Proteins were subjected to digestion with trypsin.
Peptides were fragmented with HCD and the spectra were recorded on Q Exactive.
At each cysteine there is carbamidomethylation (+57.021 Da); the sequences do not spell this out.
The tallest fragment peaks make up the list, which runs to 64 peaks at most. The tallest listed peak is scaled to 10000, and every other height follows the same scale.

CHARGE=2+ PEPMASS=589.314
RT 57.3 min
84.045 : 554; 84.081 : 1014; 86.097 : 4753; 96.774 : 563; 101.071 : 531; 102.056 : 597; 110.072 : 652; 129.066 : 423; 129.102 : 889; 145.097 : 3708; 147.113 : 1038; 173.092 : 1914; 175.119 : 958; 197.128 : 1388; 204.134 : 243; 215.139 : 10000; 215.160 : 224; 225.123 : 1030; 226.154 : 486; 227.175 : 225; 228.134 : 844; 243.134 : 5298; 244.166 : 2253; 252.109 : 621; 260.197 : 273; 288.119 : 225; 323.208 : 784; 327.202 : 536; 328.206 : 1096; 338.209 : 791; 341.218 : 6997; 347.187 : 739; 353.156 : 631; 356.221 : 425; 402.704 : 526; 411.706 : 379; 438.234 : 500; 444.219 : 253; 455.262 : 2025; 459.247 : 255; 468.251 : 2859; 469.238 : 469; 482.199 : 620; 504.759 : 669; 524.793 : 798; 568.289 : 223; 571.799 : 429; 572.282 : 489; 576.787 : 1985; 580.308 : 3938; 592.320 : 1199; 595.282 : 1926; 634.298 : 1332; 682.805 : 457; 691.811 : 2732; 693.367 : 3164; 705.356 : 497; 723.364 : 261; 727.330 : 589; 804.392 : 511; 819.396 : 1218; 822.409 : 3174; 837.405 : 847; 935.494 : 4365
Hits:
1) EILETHNPPK (prob. 99%)
Chemical formula: C52H84N14O17; Calculated monoisotopic mass: 1176.6139 Da; Bonds covered: 9 of 9; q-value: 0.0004; Observed mass: 1176.613 Da; Order not fixed by the main ion series: none
Ions assigned: 84.05 = imm E-H2O; 84.08 = imm K-NH3; 86.10 = imm L/I; 102.06 = a1; 110.07 = imm H; 129.10 = y1-H2O; 147.11 = y1; 215.14 = a2; 225.12 = b2-H2O; 226.15 = y2-H2O; 227.18 = IL internal; 243.13 = b2; 244.17 = y2; 252.11 = HN internal; 323.21 = y3-H2O; 338.21 = b3-H2O; 341.22 = y3; 347.19 = y6++; 353.16 = THN internal; 356.22 = b3; 402.70 = y7-H2O++; 411.71 = y7++; 438.23 = y4-NH3; 455.26 = y4; 459.25 = y8-H2O++; 468.25 = y8++; 482.20 = ETHN internal; 524.79 = y9++; 580.31 = precursor-H2O++; 592.32 = y5; 693.37 = y6; 705.36 = b6-H2O; 723.36 = b6; 804.39 = y7-H2O; 819.40 = b7-H2O; 822.41 = y7; 837.41 = b7; 935.49 = y8